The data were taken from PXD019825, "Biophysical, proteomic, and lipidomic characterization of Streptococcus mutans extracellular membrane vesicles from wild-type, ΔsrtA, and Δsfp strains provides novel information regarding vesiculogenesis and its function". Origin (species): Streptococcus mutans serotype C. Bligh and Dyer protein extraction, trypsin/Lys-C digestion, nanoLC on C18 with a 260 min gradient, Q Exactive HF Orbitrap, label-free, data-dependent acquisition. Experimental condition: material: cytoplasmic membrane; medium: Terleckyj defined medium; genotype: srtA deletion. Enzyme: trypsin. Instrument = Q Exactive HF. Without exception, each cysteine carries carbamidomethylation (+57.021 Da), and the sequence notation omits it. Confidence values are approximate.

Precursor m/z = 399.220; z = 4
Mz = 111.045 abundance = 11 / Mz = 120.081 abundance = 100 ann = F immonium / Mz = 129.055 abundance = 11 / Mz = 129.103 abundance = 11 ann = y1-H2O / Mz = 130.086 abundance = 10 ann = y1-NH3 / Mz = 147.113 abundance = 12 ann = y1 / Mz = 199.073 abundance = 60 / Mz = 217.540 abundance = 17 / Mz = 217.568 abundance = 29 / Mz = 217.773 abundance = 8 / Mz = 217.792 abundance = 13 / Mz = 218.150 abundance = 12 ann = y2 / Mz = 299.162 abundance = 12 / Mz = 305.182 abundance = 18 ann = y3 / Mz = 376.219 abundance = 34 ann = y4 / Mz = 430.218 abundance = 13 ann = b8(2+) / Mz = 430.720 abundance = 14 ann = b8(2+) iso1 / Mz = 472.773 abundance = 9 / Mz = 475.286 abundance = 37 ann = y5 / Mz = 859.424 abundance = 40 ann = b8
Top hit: KREGSSVDIFVASAK (90%)
PTMs: none
Molecular formula: C69H116N20O23
Monoisotopic mass: 1592.8522 Da
Matched intensity: 64%
Backbone bonds with an ion: 6 of 14
From protein: Serine/threonine-protein kinase StkP (pknB, A0AAX1K050)
Protein positions: 421-435
Protein's organism: Streptococcus mutans
Precursor neutral mass: 1592.851 Da
Stretches of unproven order: K1-D8, I9-F10